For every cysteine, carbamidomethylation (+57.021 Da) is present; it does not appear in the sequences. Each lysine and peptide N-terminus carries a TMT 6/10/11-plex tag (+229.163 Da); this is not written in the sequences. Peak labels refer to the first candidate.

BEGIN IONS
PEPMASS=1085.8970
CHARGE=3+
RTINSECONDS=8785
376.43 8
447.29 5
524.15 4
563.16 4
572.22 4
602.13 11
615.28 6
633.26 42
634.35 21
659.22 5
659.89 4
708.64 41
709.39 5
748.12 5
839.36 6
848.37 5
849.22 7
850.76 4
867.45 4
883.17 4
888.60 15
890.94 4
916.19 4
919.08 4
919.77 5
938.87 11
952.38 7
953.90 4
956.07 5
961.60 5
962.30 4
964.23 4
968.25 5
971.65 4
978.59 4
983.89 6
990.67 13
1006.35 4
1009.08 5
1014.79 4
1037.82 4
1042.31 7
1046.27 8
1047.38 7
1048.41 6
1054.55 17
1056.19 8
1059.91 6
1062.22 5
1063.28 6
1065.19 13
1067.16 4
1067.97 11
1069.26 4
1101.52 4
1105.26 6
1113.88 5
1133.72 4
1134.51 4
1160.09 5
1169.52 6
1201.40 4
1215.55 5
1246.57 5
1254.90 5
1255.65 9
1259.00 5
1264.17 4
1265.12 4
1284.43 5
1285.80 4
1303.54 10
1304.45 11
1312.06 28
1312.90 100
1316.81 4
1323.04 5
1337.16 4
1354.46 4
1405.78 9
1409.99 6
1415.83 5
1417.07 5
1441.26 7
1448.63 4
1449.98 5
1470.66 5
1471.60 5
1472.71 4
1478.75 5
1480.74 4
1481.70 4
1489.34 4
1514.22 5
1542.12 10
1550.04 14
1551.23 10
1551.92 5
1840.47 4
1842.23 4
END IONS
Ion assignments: y2 +AK 447.29; y3 +W 633.26; y12 1480.74; y16^2+ 978.59; b4 602.13; b5 +G 659.22; b11 1415.83; b11^2+ 708.64; b14^2+ +NFV 888.60; b16^2+ +FG 990.67; b17^2+ +Q 1054.55; b23^2+ 1312.06; y3-18 615.28; b23-17^2+ or b23-18^2+ 1303.54; y3 isotope 634.35
Proposed peptide: AGPFGQIFRPDNFVFGQTGAGNN(+0.98)WAK (highly likely)
Modified residues: deamidation on N23 | Share of listed intensity explained: 29% | Bonds covered: 9 of 25 | Measured neutral mass: 3254.669 Da

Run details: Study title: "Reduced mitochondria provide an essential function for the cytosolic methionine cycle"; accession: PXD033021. The sample originates from Paratrimastix pyriformis. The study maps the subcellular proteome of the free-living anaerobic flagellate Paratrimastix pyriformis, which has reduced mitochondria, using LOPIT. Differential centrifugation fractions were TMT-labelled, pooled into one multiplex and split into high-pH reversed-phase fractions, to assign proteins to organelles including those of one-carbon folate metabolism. Experimental condition: material: cells; tmt channels: differential centrifugation subcellular fractions (LOPIT). Digest: trypsin. The mass spectrometer used was Orbitrap Fusion, with CID as the fragmentation method. Fragments were measured at unit resolution, so match them within 0.5 m/z.